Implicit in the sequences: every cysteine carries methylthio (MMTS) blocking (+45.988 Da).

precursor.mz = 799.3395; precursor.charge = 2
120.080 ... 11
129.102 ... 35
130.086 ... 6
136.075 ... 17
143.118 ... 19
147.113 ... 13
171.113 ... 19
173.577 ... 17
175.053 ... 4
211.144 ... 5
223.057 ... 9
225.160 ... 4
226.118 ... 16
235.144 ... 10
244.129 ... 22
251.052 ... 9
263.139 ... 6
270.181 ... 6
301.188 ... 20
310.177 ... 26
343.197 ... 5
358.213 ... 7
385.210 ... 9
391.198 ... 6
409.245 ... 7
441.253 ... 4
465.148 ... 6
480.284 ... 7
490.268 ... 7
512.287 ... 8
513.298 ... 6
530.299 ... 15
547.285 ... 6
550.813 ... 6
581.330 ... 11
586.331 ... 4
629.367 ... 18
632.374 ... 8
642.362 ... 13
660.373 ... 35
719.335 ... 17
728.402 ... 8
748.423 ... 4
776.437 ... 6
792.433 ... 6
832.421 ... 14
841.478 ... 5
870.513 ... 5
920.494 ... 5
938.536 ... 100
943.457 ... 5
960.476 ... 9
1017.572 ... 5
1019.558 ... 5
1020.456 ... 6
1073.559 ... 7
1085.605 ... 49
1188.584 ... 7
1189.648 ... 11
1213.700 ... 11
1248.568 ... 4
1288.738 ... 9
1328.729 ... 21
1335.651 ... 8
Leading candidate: TCVDINECVLDPGK
P(correct): 90%
Modifications: only the fixed ones | Formula: C64H108N16O23S4 | Monoisotopic mass: 1596.6656 Da | Precursor error: -0.7 ppm | Intensity explained: 14% | Bond coverage: 6 of 13 | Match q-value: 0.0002 | Protein match: Fibrillin-1 (Fbn1, Q61554) | Position in protein: 1972-1985 | Precursor neutral mass: 1596.664 Da | Stretches of unproven order: T1-C2, N6-D11, P12-G13
Peak assignments:
120.080 ... 11 [unassigned]
129.102 ... 35 [y1-H2O]
130.086 ... 6 [y1-NH3]
136.075 ... 17 [unassigned]
143.118 ... 19 [unassigned]
147.113 ... 13 [y1]
171.113 ... 19 [unassigned]
173.577 ... 17 [unassigned]
175.053 ... 4 [unassigned]
211.144 ... 5 [unassigned]
223.057 ... 9 [a2]
225.160 ... 4 [unassigned]
226.118 ... 16 [unassigned]
235.144 ... 10 [unassigned]
244.129 ... 22 [unassigned]
251.052 ... 9 [b2]
263.139 ... 6 [unassigned]
270.181 ... 6 [unassigned]
301.188 ... 20 [y3]
310.177 ... 26 [unassigned]
343.197 ... 5 [unassigned]
358.213 ... 7 [unassigned]
385.210 ... 9 [unassigned]
391.198 ... 6 [unassigned]
409.245 ... 7 [unassigned]
441.253 ... 4 [unassigned]
465.148 ... 6 [b4]
480.284 ... 7 [unassigned]
490.268 ... 7 [unassigned]
512.287 ... 8 [unassigned]
513.298 ... 6 [unassigned]
530.299 ... 15 [unassigned]
547.285 ... 6 [unassigned]
550.813 ... 6 [unassigned]
581.330 ... 11 [unassigned]
586.331 ... 4 [unassigned]
629.367 ... 18 [unassigned]
632.374 ... 8 [unassigned]
642.362 ... 13 [unassigned]
660.373 ... 35 [unassigned]
719.335 ... 17 [unassigned]
728.402 ... 8 [unassigned]
748.423 ... 4 [unassigned]
776.437 ... 6 [unassigned]
792.433 ... 6 [unassigned]
832.421 ... 14 [unassigned]
841.478 ... 5 [unassigned]
870.513 ... 5 [unassigned]
920.494 ... 5 [unassigned]
938.536 ... 100 [unassigned]
943.457 ... 5 [unassigned]
960.476 ... 9 [unassigned]
1017.572 ... 5 [unassigned]
1019.558 ... 5 [unassigned]
1020.456 ... 6 [y9]
1073.559 ... 7 [unassigned]
1085.605 ... 49 [unassigned]
1188.584 ... 7 [unassigned]
1189.648 ... 11 [unassigned]
1213.700 ... 11 [unassigned]
1248.568 ... 4 [y11]
1288.738 ... 9 [unassigned]
1328.729 ... 21 [unassigned]
1335.651 ... 8 [unassigned]
Apparently also in the isolation window: GLVDKFPLFTAVYK [z=2] - b2 at 171.113, b3 at 270.181, y2 at 310.177, b4 at 385.210, y3 at 409.245, y4 at 480.284, y5 at 581.330, b6 at 660.373, y6 at 728.402, y7 at 841.478, b8 at 870.513, y8 at 938.536, y9 at 1085.605, y10 at 1213.700, b12 at 1288.738, y11 at 1328.729

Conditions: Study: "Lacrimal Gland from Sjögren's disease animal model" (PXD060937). Taxon: Mus musculus. The sample: material: lacrimal gland; strain: BALB/c; health: healthy control; time: 38 weeks of age; extract: urea lysate, S-Trap tryptic digest. Enzymatic digestion was performed using trypsin. Data were collected with HCD fragmentation on Orbitrap Fusion ETD.